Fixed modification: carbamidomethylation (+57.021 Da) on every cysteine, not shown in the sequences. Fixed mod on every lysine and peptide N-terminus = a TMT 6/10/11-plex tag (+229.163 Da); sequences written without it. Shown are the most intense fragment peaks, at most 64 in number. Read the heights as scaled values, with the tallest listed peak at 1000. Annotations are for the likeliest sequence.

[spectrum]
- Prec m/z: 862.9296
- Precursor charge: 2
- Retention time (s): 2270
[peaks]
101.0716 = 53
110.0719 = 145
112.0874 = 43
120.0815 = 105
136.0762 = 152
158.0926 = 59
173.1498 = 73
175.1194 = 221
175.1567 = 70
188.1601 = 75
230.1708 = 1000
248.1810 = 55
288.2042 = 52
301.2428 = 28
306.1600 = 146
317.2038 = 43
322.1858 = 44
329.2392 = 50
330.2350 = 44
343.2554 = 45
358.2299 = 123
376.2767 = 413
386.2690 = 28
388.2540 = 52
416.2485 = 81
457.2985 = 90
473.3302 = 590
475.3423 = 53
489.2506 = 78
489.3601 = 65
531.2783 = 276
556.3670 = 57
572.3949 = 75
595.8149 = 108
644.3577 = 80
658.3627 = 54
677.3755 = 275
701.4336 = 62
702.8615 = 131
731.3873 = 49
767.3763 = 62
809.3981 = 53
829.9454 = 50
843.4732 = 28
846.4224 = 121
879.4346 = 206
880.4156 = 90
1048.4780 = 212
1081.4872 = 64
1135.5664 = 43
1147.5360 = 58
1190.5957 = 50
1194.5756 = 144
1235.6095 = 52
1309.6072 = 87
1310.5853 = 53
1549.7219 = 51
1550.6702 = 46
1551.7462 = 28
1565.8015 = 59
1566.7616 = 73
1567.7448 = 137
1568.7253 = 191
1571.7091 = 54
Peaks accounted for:
101.0716,imm Q
112.0874,imm R-NH3
120.0815,imm F
158.0926,y1-NH3
175.1194,y1
230.1708,intact tag
322.1858,y2
388.2540,a1
416.2485,b1
531.2783,b2
644.3577,b3
677.3755,y5
731.3873,b4
846.4224,b5
879.4346,y7
1048.4780,b7
1081.4872,y9
1147.5360,b8
1194.5756,y10
1309.6072,y11
Rank 1: WDISDSDVQQFR
Match probability: 0.99
Mods: only the fixed ones; Chemical formula: C73[13C]4H114N19[15N]O25; Calculated mass: 1723.8369 Da; Error: +4.5 ppm; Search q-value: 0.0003; From protein: Collagen alpha-1(XIV) chain (COL14A1, Q05707); Organism: Homo sapiens; Residues whose order the peaks leave open: S6-D7

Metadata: Sample from Homo sapiens. Sample conditions: run type: fraction series; material: synovial tissue; mixed groups: rheumatoid arthritis pools and osteoarthritis pools; extract: high pH reversed-phase peptide fraction. The protein sample was treated with trypsin for digestion. Acquisition details: instrument Q Exactive, fragmentation HCD.